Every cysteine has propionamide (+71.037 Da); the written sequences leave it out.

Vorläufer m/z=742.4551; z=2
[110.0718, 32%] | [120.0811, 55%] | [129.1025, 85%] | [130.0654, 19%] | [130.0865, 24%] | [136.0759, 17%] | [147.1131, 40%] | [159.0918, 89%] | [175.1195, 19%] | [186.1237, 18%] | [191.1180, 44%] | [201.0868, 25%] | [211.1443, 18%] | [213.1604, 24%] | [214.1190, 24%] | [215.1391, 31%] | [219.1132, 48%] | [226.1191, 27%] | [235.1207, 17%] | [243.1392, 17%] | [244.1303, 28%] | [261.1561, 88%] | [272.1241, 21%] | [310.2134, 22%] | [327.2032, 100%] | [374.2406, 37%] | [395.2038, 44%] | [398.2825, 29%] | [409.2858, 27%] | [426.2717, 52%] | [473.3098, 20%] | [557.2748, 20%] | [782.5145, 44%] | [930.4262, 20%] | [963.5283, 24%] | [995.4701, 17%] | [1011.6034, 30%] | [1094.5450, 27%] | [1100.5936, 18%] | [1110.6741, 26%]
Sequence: AFANGLKPIVVINK (0.90)
Mods: none
Chemical formula: C70H118N18O17
Explained intensity: 56%
Backbone bonds with an ion: 6 of 13
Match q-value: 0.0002
What each peak is:
327.2032 internal VIN
261.1561 y2
129.1025 y1-18
120.0811 F immonium
426.2717 internal VVIN
219.1132 b2
782.5145 y7
191.1180 a2
147.1131 y1
374.2406 y3
1011.6034 b10
244.1303 y2-17
1110.6741 b11
130.0865 y1-17
310.2134 internal PIV
557.2748 b6-17
473.3098 y4

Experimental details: Digestion protease: trypsin. MS instrument: Q Exactive.